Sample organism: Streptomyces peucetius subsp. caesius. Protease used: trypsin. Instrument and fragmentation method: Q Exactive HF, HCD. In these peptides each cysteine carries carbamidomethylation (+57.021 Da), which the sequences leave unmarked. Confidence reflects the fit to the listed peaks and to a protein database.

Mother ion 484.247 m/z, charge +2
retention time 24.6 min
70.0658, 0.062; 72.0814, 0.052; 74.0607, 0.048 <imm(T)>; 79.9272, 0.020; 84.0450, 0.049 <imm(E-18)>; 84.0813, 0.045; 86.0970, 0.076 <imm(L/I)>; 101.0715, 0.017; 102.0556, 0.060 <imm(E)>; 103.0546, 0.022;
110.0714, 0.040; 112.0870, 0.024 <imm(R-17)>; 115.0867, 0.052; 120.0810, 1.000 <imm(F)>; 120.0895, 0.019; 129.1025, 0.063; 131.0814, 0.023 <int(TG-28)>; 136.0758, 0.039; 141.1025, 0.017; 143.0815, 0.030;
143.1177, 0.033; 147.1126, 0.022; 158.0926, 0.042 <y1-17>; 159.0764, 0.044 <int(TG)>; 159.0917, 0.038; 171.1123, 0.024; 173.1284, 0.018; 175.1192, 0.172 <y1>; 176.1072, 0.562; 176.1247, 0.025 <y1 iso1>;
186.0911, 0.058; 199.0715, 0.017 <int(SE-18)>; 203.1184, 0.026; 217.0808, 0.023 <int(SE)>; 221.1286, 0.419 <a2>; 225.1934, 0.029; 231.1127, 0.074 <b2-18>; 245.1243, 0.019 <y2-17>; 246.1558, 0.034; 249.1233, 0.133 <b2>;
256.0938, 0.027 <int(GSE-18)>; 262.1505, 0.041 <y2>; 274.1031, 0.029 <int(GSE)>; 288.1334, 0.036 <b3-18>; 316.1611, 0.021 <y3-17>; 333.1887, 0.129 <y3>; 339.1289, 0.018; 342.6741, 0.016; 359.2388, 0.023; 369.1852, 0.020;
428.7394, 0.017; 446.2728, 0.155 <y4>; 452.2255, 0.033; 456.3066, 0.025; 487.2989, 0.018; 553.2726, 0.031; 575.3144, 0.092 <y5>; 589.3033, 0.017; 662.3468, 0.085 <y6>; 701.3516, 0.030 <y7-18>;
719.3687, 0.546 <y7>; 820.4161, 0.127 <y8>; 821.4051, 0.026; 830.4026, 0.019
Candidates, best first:
* FTGSEIASR | 0.99
Modifications: none; Formula: C41H66N12O15; Theoretical neutral mass: 966.4771 Da; Intensity explained: 69%; Cleavages seen: 8 of 8; Measured neutral mass: 966.479 Da; Order taken from the database: none